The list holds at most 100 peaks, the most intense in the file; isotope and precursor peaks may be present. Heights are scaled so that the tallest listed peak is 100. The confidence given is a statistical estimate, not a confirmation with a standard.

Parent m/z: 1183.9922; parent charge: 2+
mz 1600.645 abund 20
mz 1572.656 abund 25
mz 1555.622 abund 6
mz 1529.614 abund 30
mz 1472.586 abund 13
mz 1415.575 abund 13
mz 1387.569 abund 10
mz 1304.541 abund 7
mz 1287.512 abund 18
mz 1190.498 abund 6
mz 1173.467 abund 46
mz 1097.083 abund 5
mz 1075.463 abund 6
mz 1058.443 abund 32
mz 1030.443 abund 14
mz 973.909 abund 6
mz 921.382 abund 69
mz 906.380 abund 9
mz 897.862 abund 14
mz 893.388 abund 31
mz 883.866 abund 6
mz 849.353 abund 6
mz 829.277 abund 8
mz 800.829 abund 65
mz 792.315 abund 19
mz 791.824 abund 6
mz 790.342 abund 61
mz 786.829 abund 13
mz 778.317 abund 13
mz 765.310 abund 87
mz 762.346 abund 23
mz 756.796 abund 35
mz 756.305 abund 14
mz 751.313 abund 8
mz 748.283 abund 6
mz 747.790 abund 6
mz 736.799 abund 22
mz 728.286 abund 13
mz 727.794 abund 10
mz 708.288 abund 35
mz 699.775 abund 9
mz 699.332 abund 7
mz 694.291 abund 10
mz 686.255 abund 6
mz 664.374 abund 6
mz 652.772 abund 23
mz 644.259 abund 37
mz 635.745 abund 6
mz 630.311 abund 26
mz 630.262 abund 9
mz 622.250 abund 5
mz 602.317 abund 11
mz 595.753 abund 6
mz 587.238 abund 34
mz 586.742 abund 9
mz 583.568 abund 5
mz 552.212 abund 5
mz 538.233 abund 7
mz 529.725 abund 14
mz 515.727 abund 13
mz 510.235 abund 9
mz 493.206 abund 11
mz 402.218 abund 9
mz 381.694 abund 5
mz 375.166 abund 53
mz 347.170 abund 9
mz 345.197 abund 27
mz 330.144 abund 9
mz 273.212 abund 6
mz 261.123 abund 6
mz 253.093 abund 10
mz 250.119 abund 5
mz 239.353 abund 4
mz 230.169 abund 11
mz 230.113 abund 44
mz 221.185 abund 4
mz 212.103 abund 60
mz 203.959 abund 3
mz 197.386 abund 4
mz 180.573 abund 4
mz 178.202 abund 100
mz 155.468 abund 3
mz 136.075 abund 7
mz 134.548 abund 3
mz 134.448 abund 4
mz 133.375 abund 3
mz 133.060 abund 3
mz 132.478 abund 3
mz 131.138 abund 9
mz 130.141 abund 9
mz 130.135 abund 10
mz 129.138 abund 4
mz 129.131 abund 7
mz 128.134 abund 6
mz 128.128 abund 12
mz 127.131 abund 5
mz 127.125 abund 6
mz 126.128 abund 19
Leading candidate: (+229.16)-DGPMC(+57.02)MHDNQGGAPNYYPN
Probability correct: 99%
Alternatives: none
Calculated monoisotopic mass: 2365.9717 Da
Mass error: -0.8 ppm
Matched intensity: 72%
Residues whose order the peaks leave open: P3-M4
Assignments:
* 133.060 = y1
* 230.113 = y2
* 345.197 = b1
* 402.218 = b2
* 630.311 = b4
* 790.342 = b5
* 921.382 = b6
* 1058.443 = b7
* 1173.467 = b8
* 1287.512 = b9
* 644.259 = b9++
* 1415.575 = b10
* 708.288 = b10++
* 1472.586 = b11
* 736.799 = b11++
* 1529.614 = b12
* 765.310 = b12++
* 1600.645 = b13
* 800.829 = b13++
* 849.353 = b14++
* 906.380 = b15++
* 212.103 = y2-H2O
* 375.166 = y3-H2O
* 538.233 = y4-H2O
* 635.745 = b9-NH3++
* 699.775 = b10-NH3++
* 727.794 = b11-H2O++
* 728.286 = b11-NH3++
* 756.305 = b12-H2O++
* 756.796 = b12-NH3++
* 791.824 = b13-H2O++
* 792.315 = b13-NH3++
* 897.862 = b15-NH3++
* 602.317 = a4
* 762.346 = a5
* 893.388 = a6
* 1030.443 = a7
* 1387.569 = a10
* 1572.656 = a13
* 253.093 = int. HD
* 261.123 = int. YP
* 136.075 = imm(Y)
* 230.169 = tag ion
* 126.128 = tag reporter
* 127.125 = tag reporter
* 127.131 = tag reporter
* 128.128 = tag reporter
* 128.134 = tag reporter
* 129.131 = tag reporter
* 129.138 = tag reporter
* 130.135 = tag reporter
* 130.141 = tag reporter
* 131.138 = tag reporter

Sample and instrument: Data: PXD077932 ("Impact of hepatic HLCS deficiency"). The origin of the sample is Mus musculus. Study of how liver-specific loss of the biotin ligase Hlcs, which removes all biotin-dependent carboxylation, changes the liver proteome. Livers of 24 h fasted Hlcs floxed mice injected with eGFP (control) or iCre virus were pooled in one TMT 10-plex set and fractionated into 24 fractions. The protease here was trypsin. Instrument: Orbitrap Fusion Lumos (fragmentation by HCD).